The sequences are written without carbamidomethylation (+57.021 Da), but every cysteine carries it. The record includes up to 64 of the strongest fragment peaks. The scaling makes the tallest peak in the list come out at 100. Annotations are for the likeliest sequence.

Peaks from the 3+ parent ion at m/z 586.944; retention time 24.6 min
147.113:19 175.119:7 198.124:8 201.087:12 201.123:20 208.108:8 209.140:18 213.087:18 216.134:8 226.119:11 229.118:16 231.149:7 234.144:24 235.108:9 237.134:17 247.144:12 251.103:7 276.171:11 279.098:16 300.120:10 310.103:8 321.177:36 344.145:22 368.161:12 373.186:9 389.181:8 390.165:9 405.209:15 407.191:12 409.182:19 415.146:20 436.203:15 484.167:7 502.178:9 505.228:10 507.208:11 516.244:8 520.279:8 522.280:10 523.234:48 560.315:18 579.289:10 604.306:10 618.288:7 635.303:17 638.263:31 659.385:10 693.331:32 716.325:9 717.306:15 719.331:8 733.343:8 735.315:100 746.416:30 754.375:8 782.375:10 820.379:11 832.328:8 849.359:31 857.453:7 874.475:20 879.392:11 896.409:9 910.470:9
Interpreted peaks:
ion	m/z
y1	147.113
y2	234.144
y3	321.177
y4	436.203
y5	523.234
y6	638.263
y7	735.315
y7^2	368.161
y8	849.359
b3	407.191
b4	520.279
b5	635.303
b6	782.375
b7	910.470
y2-H2O	216.134
y5-H2O	505.228
y7-H2O	717.306
y8-NH3	832.328
b3-H2O	389.181
b3-NH3	390.165
a6	754.375
int(DL-CO)	201.123
int(PD)	213.087
int(DL)	229.118
int(YD-CO)	251.103
int(FK)	276.171
int(YD)	279.098
int(PDS)	300.120
int(DLD)	344.145
int(PDSD)	415.146
int(PDSDS)	502.178
int(YDLD)	507.208
Putative peptide: KYDLDFKNPDSDSSK
Certainty: confident
PTMs: none
Formula: C76H115N19O29
Calculated mass: 1757.8108 Da
Matched intensity: 61%
Taxon: Madurella mycetomatis

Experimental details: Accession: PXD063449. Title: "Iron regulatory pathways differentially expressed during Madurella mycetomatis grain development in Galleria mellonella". The sample was obtained from Madurella mycetomatis. The digest was prepared with trypsin. The instrument was Q Exactive, and the fragmentation method was HCD.